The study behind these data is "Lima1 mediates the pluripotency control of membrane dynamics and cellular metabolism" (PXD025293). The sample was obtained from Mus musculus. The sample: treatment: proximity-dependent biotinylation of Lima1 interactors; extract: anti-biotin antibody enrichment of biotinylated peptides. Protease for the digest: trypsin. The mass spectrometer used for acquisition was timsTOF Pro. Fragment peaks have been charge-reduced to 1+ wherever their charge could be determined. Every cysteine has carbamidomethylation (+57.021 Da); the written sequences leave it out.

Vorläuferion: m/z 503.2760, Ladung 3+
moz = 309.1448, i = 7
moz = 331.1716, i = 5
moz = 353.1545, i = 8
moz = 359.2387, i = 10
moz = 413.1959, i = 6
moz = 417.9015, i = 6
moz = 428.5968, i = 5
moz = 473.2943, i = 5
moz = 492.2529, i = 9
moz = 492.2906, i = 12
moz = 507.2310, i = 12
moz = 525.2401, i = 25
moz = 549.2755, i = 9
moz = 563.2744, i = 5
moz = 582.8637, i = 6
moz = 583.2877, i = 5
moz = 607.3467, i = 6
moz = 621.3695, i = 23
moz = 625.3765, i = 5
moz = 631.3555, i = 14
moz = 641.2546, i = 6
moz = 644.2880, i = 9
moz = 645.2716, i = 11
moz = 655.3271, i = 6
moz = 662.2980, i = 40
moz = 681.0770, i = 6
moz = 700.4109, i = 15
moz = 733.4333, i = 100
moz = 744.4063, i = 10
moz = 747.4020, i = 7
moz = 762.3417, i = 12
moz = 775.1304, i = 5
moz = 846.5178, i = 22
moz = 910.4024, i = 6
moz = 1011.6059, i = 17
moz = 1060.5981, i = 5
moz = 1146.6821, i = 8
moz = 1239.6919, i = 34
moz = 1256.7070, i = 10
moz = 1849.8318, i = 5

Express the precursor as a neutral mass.
Taking the proton mass 1.00728 off the m/z and then multiplying by 3 gives 1506.806 Da.

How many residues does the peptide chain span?
13 amino acid residues.

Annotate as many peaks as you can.
733.4333 → y6
662.2980 → b6
525.2401 → b5
846.5178 → y7
507.2310 → b5-H2O
492.2906 → y8(2+)
645.2716 → b6-NH3
1256.7070 → y11
359.2387 → y3
644.2880 → b6-H2O
353.1545 → b3

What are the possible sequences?
- NHTATHILNFALR (99%)

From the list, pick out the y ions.
y3, y6, y7, y8 and y11.

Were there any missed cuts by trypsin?
Missed cleavages: none.

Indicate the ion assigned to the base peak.
m/z 733.4333 = y6; the last 6 residues (LNFALR), charge 1+.